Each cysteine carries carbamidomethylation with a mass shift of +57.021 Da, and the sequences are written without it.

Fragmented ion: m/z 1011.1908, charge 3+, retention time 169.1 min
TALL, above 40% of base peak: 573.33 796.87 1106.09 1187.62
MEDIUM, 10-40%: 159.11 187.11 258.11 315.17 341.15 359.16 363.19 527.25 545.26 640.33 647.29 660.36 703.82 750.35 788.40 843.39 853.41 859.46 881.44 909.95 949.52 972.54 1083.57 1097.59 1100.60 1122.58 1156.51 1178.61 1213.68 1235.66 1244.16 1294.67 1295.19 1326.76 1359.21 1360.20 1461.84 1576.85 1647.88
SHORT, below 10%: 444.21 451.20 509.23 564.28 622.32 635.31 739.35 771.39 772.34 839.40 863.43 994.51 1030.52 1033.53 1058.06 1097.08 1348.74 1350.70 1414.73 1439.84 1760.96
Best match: SVQETLYPSEHIADLLIQLAQSPLSEK with a sodium ion in place of a proton (+21.982 Da); the site is not settled (90%)
Marked peaks: 159.11 is a2, 187.11 is b2, 258.11 is QE internal, 315.17 is b3, 341.15 is QET-18 internal, 359.16 is QET internal, 363.19 is y3, 444.21 is b4, 527.25 is b5-18, 545.26 is b5, 573.33 is y5, 640.33 is b6-18, 647.29 is b11(2+), 660.36 is y6, 703.82 is b12(2+), 739.35 is b13(2+), 771.39 is y7-17, 788.40 is y7, 796.87 is b14(2+), 853.41 is b15(2+), 859.46 is y8, 909.95 is b16(2+), 972.54 is y9, 1030.52 is b18(2+), 1083.57 is y10-17, 1097.08 is y20-18(2+), 1097.59 is y20-17(2+), 1100.60 is y10, 1106.09 is y20(2+), 1122.58 is b20(2+), 1156.51 is b10, 1178.61 is y21-18(2+), 1187.62 is y21(2+), 1213.68 is y11, 1235.66 is y22-17(2+), 1244.16 is y22(2+), 1294.67 is y23(2+), 1326.76 is y12, 1350.70 is y24-17(2+), 1359.21 is y24(2+), 1414.73 is y25-17(2+), 1439.84 is y13

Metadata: The sample was obtained from Caenorhabditis elegans. Conditions of this sample: material: whole body; genotype: wild type; treatment: Pseudomonas lurida MYb11; time: 12 h post L4 (young adult); medium: peptone-free medium plates. Digest: trypsin. The instrument was Orbitrap Fusion Lumos, and the fragmentation method was HCD.